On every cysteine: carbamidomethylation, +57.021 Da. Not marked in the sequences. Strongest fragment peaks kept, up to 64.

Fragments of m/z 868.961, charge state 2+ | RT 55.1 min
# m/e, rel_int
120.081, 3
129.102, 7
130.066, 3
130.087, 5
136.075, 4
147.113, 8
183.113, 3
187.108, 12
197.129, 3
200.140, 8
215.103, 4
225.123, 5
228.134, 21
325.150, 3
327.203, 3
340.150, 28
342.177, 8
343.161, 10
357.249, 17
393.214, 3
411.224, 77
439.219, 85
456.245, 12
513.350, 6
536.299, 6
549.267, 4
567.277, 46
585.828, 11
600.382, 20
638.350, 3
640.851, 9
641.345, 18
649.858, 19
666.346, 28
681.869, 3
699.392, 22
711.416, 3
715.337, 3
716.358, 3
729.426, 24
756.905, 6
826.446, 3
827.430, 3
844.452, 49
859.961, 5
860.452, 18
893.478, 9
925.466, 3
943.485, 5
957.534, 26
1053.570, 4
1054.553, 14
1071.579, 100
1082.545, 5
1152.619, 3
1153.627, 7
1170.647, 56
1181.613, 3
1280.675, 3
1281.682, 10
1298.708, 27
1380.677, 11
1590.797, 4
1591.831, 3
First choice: [Gln->pyro-Glu]-QLDVQVNIDESRPLK
How sure: 0.99
Monoisotopic mass: 1735.9105 Da | Backbone bonds with an ion: 12 of 14 | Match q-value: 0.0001 | Protein match: Inter-alpha-trypsin inhibitor heavy chain H4-like (PSYICH_LOCUS13142, A0A9P0D8H6) | Species: Psylliodes chrysocephalus | Measured neutral mass: 1735.907 Da | Residues the ladder does not order: Q1-L2, P13-L14
Peak annotations:
y1-H2O: 129.102
y1-NH3: 130.087
y1: 147.113
int(DV-CO): 187.108
a2: 197.129
int(VQ-CO): 200.140
int(DV): 215.103
b2: 225.123
int(VQ): 228.134
int(VQV): 327.203
b3: 340.150
int(QVN): 342.177
int(DVQ): 343.161
y3: 357.249
a4: 411.224
b4: 439.219
int(LDVQ): 456.245
y4: 513.350
y9 2+: 536.299
b5-H2O: 549.267
b5: 567.277
y10 2+: 585.828
y5: 600.382
a6: 638.350
y11-H2O 2+: 640.851
y11-NH3 2+: 641.345
y11 2+: 649.858
b6: 666.346
y12 2+: 699.392
y6-H2O: 711.416
y6: 729.426
y13 2+: 756.905
y7-H2O: 826.446
y7-NH3: 827.430
y7: 844.452
p-H2O 2+: 859.961
p-NH3 2+: 860.452
b8: 893.478
y8: 957.534
y9-H2O: 1053.570
y9-NH3: 1054.553
y9: 1071.579
y10-NH3: 1153.627
y10: 1170.647
y11-NH3: 1281.682
y11: 1298.708
b12: 1380.677

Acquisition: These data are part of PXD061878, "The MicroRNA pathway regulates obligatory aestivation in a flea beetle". In terms of species, the sample is from Psylliodes chrysocephalus. The sample: material: whole body, adult females (pool of 4). Peptides were generated by digestion with trypsin. Instrument and fragmentation method: Q Exactive, HCD.